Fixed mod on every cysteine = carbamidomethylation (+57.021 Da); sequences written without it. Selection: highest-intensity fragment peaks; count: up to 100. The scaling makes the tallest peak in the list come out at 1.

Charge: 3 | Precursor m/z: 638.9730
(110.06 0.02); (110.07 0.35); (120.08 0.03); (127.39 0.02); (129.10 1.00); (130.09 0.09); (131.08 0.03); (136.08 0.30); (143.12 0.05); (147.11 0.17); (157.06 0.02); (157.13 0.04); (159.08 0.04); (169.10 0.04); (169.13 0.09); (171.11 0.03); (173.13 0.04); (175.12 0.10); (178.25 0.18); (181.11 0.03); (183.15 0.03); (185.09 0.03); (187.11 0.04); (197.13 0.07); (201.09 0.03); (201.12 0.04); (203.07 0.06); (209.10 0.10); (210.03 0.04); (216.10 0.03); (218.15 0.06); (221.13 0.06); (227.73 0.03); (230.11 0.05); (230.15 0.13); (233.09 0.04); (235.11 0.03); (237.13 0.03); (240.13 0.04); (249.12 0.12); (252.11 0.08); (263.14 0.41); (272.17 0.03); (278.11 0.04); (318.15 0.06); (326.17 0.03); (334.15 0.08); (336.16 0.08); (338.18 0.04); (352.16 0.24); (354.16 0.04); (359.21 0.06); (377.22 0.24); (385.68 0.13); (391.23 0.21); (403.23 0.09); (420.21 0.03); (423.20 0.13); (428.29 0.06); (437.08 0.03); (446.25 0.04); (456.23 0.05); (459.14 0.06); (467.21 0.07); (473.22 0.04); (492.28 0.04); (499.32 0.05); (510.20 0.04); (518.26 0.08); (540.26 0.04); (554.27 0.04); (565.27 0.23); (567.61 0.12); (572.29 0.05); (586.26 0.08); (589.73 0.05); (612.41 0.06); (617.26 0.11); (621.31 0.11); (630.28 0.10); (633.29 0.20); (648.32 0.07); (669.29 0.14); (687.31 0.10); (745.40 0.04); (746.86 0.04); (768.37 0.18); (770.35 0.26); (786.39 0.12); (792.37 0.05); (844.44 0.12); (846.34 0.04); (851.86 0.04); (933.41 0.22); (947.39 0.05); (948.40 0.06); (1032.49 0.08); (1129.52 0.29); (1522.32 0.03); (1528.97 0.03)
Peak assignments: 147.11 = y1+ | 218.15 = y2+ | 403.23 = y5+ | 518.26 = y6+ | 633.29 = y7+ | 770.35 = y8+ | 385.68 = y8++ | 933.41 = y9+ | 467.21 = y9++ | 1032.49 = y10+ | 1129.52 = y11+ | 565.27 = y11++ | 746.86 = y14++ | 567.61 = y16+++ | 352.16 = b3+ | 423.20 = b4+ | 586.26 = b5+ | 687.31 = b6+ | 786.39 = b7+ | 792.37 = b14++ | 129.10 = y1-H2O+ | 130.09 = y1-NH3+ | 201.12 = y2-NH3+ | 334.15 = b3-H2O+ | 669.29 = b6-H2O+ | 768.37 = b7-H2O+ | 187.11 = a2+ | 169.13 = internal VP-CO | 181.11 = internal HA-CO | 197.13 = internal VP | 209.10 = internal HA | 235.11 = internal AY | 237.13 = internal VH | 263.14 = internal VY | 318.15 = internal AYT-H2O | 336.16 = internal AYT | 110.07 = imm H | 136.08 = imm Y
Matches:
1) DVHAYTVPVYHDDAGGAK, 0.99
Modifications: none | Molecular formula: C85H123N23O28 | Bond coverage: 15 of 17 | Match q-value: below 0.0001 | Neutral mass: 1913.897 Da | Order not shown by the fragments: D1-V2

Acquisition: The sample originates from Moorella thermoacetica ATCC 39073. The sample: strain: ATCC 39073. The proteins were cleaved with trypsin. Instrument: Orbitrap Fusion Lumos; fragmentation: HCD.